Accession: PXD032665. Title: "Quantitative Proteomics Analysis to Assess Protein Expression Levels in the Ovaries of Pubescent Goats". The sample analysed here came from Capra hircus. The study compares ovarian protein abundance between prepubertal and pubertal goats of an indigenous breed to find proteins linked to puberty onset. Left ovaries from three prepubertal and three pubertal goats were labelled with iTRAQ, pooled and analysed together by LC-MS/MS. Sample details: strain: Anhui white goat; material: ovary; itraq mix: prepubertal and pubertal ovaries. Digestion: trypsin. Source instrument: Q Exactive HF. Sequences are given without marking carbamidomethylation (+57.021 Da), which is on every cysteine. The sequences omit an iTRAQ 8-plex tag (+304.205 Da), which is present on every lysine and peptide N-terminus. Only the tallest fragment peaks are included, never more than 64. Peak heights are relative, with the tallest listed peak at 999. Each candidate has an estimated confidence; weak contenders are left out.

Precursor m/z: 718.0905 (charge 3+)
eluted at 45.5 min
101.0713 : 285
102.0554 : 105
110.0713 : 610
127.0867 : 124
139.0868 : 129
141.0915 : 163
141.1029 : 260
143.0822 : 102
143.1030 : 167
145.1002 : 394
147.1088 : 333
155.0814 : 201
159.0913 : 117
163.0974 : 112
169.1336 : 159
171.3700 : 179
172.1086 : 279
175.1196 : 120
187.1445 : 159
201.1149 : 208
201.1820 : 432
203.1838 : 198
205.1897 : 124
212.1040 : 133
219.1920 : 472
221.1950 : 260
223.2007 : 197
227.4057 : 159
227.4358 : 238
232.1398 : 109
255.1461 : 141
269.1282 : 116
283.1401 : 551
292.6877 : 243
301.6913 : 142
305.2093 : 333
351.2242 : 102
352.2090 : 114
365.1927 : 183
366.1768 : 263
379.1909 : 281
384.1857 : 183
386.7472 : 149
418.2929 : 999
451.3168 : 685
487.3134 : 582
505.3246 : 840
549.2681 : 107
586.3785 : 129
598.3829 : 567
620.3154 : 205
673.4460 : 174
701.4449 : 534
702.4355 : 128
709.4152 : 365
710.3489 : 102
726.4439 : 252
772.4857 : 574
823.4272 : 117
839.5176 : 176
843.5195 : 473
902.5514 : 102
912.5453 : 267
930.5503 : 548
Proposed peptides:
  LSPVAASPGQTLQFK (almost certain, 99%)
Mods: only the fixed ones; Molecular formula: C84[13C]14H162N24[15N]2O27; Calculated mass: 2151.2513 Da; Explained intensity: 49%; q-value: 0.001; Observed mass: 2151.250 Da; Residues the ladder does not order: P3-V4, P8-T11
Peak identities:
m/z 101.0713: Imm-Q
m/z 283.1401: PGQ internal
m/z 305.2093: whole tag
m/z 384.1857: PGQT internal
m/z 418.2929: b1
m/z 451.3168: y1
m/z 487.3134: b2-H2O
m/z 505.3246: b2
m/z 598.3829: y2
m/z 673.4460: a4
m/z 701.4449: b4
m/z 709.4152: y3-NH3
m/z 726.4439: y3
m/z 772.4857: b5
m/z 839.5176: y4
m/z 843.5195: b6
m/z 902.5514: a7
m/z 912.5453: b7-H2O
m/z 930.5503: b7